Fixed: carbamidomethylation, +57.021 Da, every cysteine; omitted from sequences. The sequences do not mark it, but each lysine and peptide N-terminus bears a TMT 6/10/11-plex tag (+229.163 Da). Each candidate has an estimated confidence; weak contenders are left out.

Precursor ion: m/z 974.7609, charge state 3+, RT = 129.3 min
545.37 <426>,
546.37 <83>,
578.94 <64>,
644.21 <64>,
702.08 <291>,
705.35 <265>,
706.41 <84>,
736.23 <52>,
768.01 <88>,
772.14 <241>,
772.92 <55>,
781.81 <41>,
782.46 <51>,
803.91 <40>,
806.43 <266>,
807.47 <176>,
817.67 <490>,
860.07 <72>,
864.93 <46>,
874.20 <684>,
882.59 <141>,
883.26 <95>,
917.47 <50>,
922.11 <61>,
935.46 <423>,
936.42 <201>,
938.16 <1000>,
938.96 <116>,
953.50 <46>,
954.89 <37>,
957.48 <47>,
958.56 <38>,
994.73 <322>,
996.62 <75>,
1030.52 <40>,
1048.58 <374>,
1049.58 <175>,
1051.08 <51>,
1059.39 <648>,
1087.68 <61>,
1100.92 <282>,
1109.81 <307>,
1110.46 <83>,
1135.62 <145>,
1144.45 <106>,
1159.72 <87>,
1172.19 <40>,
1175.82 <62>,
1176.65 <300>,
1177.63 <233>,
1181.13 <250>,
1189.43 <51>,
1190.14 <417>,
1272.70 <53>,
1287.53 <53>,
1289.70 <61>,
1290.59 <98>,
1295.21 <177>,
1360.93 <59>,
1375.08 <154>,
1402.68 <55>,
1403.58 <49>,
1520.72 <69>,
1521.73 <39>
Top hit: PCGHSDLCMDCALQLETCPLCR (firm, 99%)
PTMs: only the fixed ones | Molecular formula: C114[13C]4H193N34[15N]O39S6 | Matched intensity: 73% | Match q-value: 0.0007 | Organism: Homo sapiens | Observed mass: 2921.261 Da
Matched peaks: {"545.37": "y4", "705.35": "y5", "806.43": "y6", "935.46": "y7", "1048.58": "y8", "1176.65": "y9", "1289.70": "y10", "1520.72": "y12", "1190.14": "y19++", "996.62": "b7", "578.94": "b8++", "1287.53": "b9", "1402.68": "b10", "702.08": "b10++", "781.81": "b11++", "817.67": "b12++", "874.20": "b13++", "938.16": "b14++", "994.73": "b15++", "1059.39": "b16++", "1109.81": "b17++", "917.47": "y7-H2O", "1030.52": "y8-H2O", "1272.70": "y10-NH3", "864.93": "b13-H2O++", "546.37": "y4 M+1", "706.41": "y5 M+1", "807.47": "y6 M+1", "936.42": "y7 M+1", "1049.58": "y8 M+1", "1177.63": "y9 M+1", "1403.58": "b10 M+1", "1521.73": "y12 M+1"}

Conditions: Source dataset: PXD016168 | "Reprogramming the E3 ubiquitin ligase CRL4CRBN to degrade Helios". Source species: Homo sapiens. The digest was prepared with trypsin. The instrument was Orbitrap Fusion Lumos, and the fragmentation method was CID. MS2 resolution: low (0.5 m/z tolerance).